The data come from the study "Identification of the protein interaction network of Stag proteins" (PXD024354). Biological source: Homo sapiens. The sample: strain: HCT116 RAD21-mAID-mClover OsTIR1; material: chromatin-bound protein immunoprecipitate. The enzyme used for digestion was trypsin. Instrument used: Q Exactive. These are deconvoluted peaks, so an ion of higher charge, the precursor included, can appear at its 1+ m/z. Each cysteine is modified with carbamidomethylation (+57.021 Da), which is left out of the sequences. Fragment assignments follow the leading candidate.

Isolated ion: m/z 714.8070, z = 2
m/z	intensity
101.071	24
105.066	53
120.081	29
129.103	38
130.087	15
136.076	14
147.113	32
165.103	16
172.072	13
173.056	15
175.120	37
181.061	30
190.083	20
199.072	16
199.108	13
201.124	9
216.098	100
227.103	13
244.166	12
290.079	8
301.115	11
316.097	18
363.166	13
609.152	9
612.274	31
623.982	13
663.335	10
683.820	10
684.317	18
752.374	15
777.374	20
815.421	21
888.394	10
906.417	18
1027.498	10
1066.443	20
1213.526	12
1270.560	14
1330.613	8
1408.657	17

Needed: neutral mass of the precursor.
1427.599 Da, i.e. (m/z − 1.00728) × 2.

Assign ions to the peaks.
101.071 [Q immonium], 120.081 [F immonium], 129.103 [y1-18], 130.087 [y1-17], 147.113 [y1], 199.072 [b2-17], 216.098 [b2], 363.166 [b3], 663.335 [y6], 777.374 [y7], 906.417 [y8], 1066.443 [y9], 1213.526 [y10]

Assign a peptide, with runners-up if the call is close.
1) SQFCENSNDTVK [0.99]

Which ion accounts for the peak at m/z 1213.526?
m/z 1213.526 is y10: the last 10 residues (FCENSNDTVK), charge 1+.